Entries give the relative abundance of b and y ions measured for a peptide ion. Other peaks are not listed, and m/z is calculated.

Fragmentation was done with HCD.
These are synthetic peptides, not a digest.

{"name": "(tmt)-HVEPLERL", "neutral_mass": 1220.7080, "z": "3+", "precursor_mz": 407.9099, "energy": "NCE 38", "peaks": [[367.229, 1000, "b1"], [627.382, 330, "y5"], [466.298, 190, "b2"], [530.330, 180, "y4"], [417.246, 170, "y3"], [184.118, 100, "b1(2+)"], [288.203, 70, "y2"], [595.340, 50, "b3"], [314.195, 40, "y5(2+)"], [233.652, 20, "b2(2+)"], [298.174, 20, "b3(2+)"], [346.700, 20, "b4(2+)"], [756.425, 20, "y6"], [132.102, 10, "y1"]]}

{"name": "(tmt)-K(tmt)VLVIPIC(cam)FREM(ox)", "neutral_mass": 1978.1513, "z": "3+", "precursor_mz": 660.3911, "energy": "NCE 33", "peaks": [[449.828, 1000, "b4(2+)"], [506.370, 840, "b5(2+)"], [400.294, 570, "b3(2+)"], [968.433, 420, "y7"], [343.752, 150, "b2(2+)"], [898.649, 120, "b4"], [484.720, 110, "y7(2+)"], [1011.733, 100, "b5"], [758.296, 80, "y5"], [294.218, 60, "b1(2+)"], [871.380, 50, "y6"], [1081.517, 50, "y8"], [799.581, 40, "b3"], [1180.585, 40, "y9"], [598.265, 30, "y4"], [166.053, 20, "y1"], [541.262, 20, "y8(2+)"], [554.897, 20, "b6(2+)"], [587.428, 20, "b1"], [686.497, 20, "b2"], [691.454, 20, "b8(2+)"], [1293.669, 20, "y10"]]}

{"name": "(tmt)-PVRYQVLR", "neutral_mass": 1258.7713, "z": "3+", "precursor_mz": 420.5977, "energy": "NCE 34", "peaks": [[175.119, 1000, "y1"], [437.261, 560, "b5(2+)"], [543.337, 520, "b7(2+)"], [486.795, 490, "b6(2+)"], [387.271, 430, "y3"], [426.291, 370, "b2"], [678.393, 320, "y5"], [515.330, 310, "y4"], [291.700, 300, "b3(2+)"], [288.203, 220, "y2"], [467.285, 60, "y7(2+)"], [327.223, 50, "b1"], [745.456, 50, "b4"], [373.232, 40, "b4(2+)"], [417.751, 40, "y6(2+)"], [873.514, 40, "b5"], [972.583, 40, "b6"], [339.700, 30, "y5(2+)"]]}